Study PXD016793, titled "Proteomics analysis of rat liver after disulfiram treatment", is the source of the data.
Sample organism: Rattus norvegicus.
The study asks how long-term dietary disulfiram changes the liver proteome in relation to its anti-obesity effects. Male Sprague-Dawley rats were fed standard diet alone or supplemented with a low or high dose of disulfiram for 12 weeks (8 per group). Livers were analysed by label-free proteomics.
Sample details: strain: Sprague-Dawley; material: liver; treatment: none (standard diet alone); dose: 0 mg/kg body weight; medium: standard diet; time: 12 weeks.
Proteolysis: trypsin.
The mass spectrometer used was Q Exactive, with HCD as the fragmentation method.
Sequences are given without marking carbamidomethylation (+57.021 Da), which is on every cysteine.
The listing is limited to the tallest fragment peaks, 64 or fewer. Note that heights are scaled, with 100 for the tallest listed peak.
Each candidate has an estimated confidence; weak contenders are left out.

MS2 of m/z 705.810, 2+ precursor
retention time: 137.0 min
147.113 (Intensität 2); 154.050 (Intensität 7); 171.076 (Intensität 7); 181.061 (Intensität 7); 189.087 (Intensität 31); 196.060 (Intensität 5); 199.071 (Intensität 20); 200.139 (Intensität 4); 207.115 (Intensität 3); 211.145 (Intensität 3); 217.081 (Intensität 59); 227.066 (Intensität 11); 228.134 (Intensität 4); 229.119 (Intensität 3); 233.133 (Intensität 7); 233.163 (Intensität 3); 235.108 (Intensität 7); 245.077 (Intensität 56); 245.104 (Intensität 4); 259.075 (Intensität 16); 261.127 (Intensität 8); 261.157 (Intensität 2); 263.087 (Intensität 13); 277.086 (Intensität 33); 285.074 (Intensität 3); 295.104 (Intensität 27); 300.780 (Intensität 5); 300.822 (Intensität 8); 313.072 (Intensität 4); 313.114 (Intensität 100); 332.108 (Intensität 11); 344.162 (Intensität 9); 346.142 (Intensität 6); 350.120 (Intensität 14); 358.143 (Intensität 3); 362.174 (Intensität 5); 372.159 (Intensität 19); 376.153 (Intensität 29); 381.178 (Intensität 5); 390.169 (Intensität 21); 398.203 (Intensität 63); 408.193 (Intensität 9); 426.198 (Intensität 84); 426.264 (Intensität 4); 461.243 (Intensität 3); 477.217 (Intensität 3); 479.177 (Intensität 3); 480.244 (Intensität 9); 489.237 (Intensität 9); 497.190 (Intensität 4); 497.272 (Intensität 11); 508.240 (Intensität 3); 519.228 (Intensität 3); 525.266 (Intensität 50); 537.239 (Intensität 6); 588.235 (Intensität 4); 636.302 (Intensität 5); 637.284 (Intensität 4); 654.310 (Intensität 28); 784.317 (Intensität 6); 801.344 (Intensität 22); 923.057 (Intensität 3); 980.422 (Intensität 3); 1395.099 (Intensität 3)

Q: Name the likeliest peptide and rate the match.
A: [Gln->pyro-Glu]-QSNLVEM[Oxidation]IFSED (prob. 99%)

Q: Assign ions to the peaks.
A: {"a2": 171.076, "b2-H2O": 181.061, "internal SE-CO": 189.087, "b2": 199.071, "internal NL-CO": 200.139, "internal SE": 217.081, "internal NL": 228.134, "internal VE": 229.119, "internal M[Oxidation]I-CO": 233.133, "internal FS": 235.108, "y2-H2O": 245.077, "internal EM[Oxidation]-H2O": 259.075, "internal M[Oxidation]I": 261.127, "y2": 263.087, "internal EM[Oxidation]": 277.086, "b3-H2O": 295.104, "b3": 313.114, "y3-H2O": 332.108, "y3": 350.120, "internal VEM[Oxidation]-H2O": 358.143, "internal EM[Oxidation]I-H2O": 372.159, "internal VEM[Oxidation]": 376.153, "internal EM[Oxidation]I": 390.169, "a4": 398.203, "internal M[Oxidation]IF": 408.193, "b4": 426.198, "y4-H2O": 479.177, "internal LVEM[Oxidation]": 489.237, "y4": 497.190, "a5": 497.272, "b5-NH3": 508.240, "b5": 525.266, "internal EM[Oxidation]IF": 537.239, "b6-H2O": 636.302, "b6-NH3": 637.284, "b6": 654.310, "b7-NH3": 784.317, "b7": 801.344}

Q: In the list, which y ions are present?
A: y2, y3 and y4.

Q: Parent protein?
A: Thioredoxin domain-containing protein 17 (Txndc17, B0K010), residues 112 to 123.